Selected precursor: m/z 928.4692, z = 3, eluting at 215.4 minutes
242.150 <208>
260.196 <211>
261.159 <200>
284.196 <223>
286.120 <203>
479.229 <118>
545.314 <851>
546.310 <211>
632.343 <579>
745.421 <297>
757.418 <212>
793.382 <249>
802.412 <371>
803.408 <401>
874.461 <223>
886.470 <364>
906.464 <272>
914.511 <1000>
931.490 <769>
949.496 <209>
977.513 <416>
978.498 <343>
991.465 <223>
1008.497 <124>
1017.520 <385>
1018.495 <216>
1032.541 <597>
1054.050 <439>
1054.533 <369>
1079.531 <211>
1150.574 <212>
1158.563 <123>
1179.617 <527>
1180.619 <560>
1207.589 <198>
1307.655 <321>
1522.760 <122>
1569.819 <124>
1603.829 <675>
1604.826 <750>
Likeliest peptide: IAVAAQNC[Carbamidomethyl]YK[Carbamyl]VTNGAFTGEISPGMIK
Probability: 65%
Competing matches: [Carbamyl]-IAVAAQNC[Carbamidomethyl]YKVTNGAFTGEISPGMIK (prob. 30%)
Same sequence; the site is what is uncertain.
From protein: Triosephosphate isomerase (TPI1, P60174); Organism: Homo sapiens
Matched peaks, taking the likeliest candidate: 545.314 y5; 931.490 y9; 1604.826 y16-NH3; 1603.829 y16-H2O; 1032.541 y10; 632.343 y6; 1180.619 y11+i; 1179.617 y11; 802.412 y16-H2O^2; 978.498 y18^2; 1307.655 y13; 745.421 y7; 991.465 b9; 284.196 b3; 874.461 y8; 260.196 y2; 242.150 int. AVA; 286.120 int. PGM; 1522.760 y15

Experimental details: This one is from Homo sapiens. Sample details: strain: LoVo. Proteins were cut into peptides with trypsin. Note that fragmentation was by HCD.